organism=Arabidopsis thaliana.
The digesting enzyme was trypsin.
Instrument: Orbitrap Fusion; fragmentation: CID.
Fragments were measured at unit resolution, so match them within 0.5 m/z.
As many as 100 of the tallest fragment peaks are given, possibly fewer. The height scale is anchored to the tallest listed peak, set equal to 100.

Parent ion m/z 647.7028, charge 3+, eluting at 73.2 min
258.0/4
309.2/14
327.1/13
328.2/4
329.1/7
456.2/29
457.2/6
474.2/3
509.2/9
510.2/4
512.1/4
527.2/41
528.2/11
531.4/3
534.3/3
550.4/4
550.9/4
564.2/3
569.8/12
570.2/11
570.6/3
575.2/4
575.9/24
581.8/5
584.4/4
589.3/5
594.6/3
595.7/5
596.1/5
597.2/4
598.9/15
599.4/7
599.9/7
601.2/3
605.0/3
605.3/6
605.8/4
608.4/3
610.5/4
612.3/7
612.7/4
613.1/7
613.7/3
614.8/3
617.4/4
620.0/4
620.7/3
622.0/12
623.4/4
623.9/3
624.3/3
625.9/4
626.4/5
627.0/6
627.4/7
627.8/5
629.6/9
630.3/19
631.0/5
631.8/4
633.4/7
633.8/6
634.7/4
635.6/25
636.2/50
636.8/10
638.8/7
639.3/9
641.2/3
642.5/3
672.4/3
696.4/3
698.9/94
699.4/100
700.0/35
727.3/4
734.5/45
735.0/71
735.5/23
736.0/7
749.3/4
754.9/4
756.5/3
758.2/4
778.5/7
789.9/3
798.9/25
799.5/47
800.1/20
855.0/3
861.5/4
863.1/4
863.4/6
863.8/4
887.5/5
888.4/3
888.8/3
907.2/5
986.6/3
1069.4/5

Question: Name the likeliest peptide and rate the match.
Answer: ESQEALSPLVDLALKLSK (prob. 99%)

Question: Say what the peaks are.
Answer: b3-H2O (327.1), b4-H2O (456.2), b4-H2O M+1 (457.2), b4 (474.2), y16+++ (575.9), y11++ (598.9), a6 (630.3), y13++ (699.4), y14++ (734.5), y15++ (798.9), y8 (887.5), y8 M+1 (888.4), y9 (986.6)

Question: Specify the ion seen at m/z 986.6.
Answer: m/z 986.6 is due to y9, that is, the last 9 residues (VDLALKLSK), charge 1+.

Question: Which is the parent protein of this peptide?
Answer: Probable phosphoglucomutase, cytoplasmic 1 (At1g23190, O49299), residues 552 to 569; the same sequence is also encoded elsewhere (other genes: 3).